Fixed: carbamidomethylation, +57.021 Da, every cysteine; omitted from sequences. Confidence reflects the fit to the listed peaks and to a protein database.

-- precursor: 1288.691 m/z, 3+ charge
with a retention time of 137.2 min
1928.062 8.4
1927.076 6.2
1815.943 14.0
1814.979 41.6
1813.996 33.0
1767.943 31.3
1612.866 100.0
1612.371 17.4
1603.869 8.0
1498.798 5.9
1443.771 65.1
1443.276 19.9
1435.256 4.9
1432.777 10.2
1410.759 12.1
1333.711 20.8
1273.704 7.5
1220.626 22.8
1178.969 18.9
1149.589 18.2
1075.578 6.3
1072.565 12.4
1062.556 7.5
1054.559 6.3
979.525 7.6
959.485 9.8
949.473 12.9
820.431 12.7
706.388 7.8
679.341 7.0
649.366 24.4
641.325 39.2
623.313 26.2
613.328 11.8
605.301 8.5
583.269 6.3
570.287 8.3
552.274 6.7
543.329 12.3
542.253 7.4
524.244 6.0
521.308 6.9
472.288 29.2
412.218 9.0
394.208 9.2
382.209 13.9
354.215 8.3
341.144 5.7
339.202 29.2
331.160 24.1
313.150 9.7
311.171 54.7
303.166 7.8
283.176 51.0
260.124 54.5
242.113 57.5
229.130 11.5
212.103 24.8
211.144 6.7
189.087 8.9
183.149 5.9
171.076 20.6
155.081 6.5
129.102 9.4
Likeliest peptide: TSAAPGGVPLQPQDLEFTKLPNGLVIASLENYAPLSR
Confidence: confident
PTMs: none | Chemical formula: C174H279N45O54 | Monoisotopic mass: 3863.0469 Da | Matched intensity: 62% | Backbone bonds with an ion: 17 of 36 | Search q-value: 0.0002 | Protein match: Cytochrome b-c1 complex subunit 2, mitochondrial (Uqcrc2, Q9DB77) | Residues: 24-60 | Taxon: Mus musculus | Residues whose order the peaks leave open: T1-S2, P5-G7, P9-Q11, P12-K19, L20-L24, P34-R37
Peaks accounted for:
| m/z | ion |
|---|---|
| 472.288 | y_4 |
| 543.329 | y_5 |
| 706.388 | y_6 |
| 820.431 | y_7 |
| 949.473 | y_8 |
| 1062.556 | y_9 |
| 1149.589 | y_10 |
| 1220.626 | y_11 |
| 1333.711 | y_12 |
| 1432.777 | y_13 |
| 1927.076 | y_18 |
| 1443.276 | y_26^2+ |
| 1612.371 | y_29^2+ |
| 189.087 | b_2 |
| 260.124 | b_3 |
| 331.160 | b_4 |
| 542.253 | b_7 |
| 641.325 | b_8 |
| 979.525 | b_11 |
| 1498.798 | y_27-17^2+ |
| 1603.869 | y_29-17^2+ |
| 171.076 | b_2-18 |
| 242.113 | b_3-18 |
| 313.150 | b_4-18 |
| 524.244 | b_7-18 |
| 623.313 | b_8-18 |
| 303.166 | a_4 |
| 613.328 | a_8 |
| 155.081 | internal PG |
| 183.149 | internal PL-28 |
| 211.144 | internal PL |
| 212.103 | internal PN |
| 311.171 | internal PGGV |
| 339.202 | internal PLQ |
| 341.144 | internal PQD |
| 382.209 | internal LPNG |
| 521.308 | internal PGGVPL |
| 583.269 | internal PQDLE |
| 679.341 | internal PLQPQD |
| 1443.771 | y_26^2+ M+1 |

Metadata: Sample organism: Mus musculus. The sample: genotype: wild type; material: heart; extract: integral membrane fraction (carbonate-extracted); time: adult. Protease used: trypsin.